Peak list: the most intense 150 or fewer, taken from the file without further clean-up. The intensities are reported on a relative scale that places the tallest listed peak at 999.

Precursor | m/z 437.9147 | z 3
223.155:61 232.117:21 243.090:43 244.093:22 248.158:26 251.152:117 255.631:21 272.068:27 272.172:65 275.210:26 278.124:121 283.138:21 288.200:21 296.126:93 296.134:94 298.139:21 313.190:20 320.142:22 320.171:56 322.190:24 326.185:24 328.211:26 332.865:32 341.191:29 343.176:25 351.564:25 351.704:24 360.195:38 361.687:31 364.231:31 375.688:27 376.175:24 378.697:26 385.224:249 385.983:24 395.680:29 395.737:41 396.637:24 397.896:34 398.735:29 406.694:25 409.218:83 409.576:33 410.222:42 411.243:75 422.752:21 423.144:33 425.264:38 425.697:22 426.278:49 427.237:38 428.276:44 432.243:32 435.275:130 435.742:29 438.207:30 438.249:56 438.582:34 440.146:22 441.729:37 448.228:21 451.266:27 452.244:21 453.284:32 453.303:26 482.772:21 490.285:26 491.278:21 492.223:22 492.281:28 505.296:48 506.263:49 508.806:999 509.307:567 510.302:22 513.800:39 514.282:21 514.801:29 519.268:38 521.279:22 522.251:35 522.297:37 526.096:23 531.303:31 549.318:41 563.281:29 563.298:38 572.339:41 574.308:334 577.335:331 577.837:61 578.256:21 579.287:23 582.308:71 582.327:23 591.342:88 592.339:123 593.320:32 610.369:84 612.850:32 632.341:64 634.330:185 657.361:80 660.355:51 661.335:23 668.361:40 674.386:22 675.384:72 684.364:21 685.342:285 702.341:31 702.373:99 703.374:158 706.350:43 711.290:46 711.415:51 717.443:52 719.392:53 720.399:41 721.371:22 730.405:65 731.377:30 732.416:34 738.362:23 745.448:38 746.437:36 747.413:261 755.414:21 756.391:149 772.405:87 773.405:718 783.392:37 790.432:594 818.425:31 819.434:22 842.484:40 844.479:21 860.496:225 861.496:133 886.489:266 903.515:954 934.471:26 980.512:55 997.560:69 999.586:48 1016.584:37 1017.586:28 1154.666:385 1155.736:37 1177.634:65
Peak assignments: y2 at 272.172, y3 at 428.276, y4 at 591.342, y5 at 719.392, y5++ at 360.195, y6 at 790.432, y7 at 903.515, y8 at 1016.584, y8++ at 508.806, y9++ at 577.335, y9+++ at 385.224, y10++ at 612.850, b3 at 296.134, b4 at 409.218, b5 at 522.297, y3-NH3 at 411.243, y4-NH3 at 574.308, y5-NH3 at 702.373, y6-NH3 at 773.405, y7-NH3 at 886.489, y8-NH3 at 999.586, b3-H2O at 278.124, b7-H2O at 703.374, precursor-NH3+++ at 432.243, internal HL-CO at 223.155, internal HL at 251.152, internal YR at 320.171, internal HLI at 364.231, internal QYR at 448.228, internal AQYR at 519.268, b4 13C at 410.222, y8++ 13C at 509.307, y9++ 13C at 577.837, y5 13C at 720.399, y8 13C at 1017.586
Possible peptides:
  SAHLIAQYRPR [99%]
Modified residues: none
Mass error: +1.2 ppm
Intensity explained: 54%
Bonds covered: 9 of 10
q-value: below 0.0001
Observed mass: 1310.722 Da

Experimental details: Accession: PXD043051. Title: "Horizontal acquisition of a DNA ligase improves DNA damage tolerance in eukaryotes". The biological source of the sample is Adineta vaga. Recorded for this sample: material: whole animal soluble protein extract. The proteins underwent trypsin digestion. For these measurements the instrument was timsTOF Pro.